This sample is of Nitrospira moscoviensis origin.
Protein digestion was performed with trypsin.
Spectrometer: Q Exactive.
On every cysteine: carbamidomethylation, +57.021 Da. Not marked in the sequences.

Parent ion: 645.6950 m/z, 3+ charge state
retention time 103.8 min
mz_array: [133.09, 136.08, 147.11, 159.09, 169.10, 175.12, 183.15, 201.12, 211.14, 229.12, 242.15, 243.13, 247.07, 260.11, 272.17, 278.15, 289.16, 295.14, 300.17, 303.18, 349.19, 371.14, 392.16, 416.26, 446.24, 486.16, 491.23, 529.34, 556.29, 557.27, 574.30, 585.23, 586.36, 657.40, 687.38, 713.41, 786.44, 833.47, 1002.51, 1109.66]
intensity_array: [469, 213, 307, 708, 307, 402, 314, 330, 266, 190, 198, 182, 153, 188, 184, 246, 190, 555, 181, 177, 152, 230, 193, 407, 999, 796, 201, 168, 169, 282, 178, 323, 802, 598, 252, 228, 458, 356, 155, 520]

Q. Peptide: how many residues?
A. A total of 18 residues.

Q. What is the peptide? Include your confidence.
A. (-17.03)-QGAMDVLKPLLEAGLIQR, firm

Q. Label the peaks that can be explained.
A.
y1+: 175.12
y2+: 303.18
y3+: 416.26
y4+: 529.34
y5+: 586.36
y6+: 657.40
y7+: 786.44
y10+: 1109.66
b4+: 371.14
b5+: 486.16
b6+: 585.23
AGL internal: 242.15
GAM internal: 260.11

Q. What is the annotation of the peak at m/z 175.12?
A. It is y1+ at m/z 175.12: the last residue (R), charge 1+.